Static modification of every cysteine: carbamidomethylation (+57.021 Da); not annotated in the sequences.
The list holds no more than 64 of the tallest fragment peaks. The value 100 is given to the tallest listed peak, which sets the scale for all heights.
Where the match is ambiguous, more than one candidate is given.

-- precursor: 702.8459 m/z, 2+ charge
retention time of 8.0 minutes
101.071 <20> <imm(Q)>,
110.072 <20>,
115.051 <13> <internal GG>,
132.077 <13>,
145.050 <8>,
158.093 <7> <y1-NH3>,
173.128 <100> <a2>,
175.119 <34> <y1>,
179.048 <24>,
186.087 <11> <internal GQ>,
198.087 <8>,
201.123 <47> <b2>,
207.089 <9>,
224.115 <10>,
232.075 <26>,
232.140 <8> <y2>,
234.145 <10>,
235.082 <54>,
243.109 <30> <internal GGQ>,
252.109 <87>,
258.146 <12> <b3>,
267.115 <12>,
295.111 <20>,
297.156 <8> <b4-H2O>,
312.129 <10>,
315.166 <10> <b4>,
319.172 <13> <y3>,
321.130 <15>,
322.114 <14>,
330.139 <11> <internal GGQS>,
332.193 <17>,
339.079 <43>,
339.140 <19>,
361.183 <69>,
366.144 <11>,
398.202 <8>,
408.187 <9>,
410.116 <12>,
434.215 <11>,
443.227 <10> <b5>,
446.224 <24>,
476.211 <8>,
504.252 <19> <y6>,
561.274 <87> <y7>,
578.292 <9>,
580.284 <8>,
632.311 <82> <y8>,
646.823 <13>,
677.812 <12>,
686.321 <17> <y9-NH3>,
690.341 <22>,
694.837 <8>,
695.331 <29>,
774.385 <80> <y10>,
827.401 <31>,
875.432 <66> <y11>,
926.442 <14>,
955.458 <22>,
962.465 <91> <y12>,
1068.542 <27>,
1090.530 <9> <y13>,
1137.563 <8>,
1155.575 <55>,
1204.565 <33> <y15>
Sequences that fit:
1) SLGGQSTAAAGGGASGR, probability 0.99
Chemical formula: C54H93N21O23
Error: +1.4 ppm
Cleavages seen: 12 of 16
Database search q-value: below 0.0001
Stretches of unproven order: S1-L2, G12-A14

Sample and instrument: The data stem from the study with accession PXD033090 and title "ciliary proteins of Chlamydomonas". The material is from Chlamydomonas reinhardtii. Conditions of this sample: strain: 21gr (CC-1690, mt+); genotype: wild type; material: cilia. Digested with trypsin. Instrument: Q Exactive HF, HCD.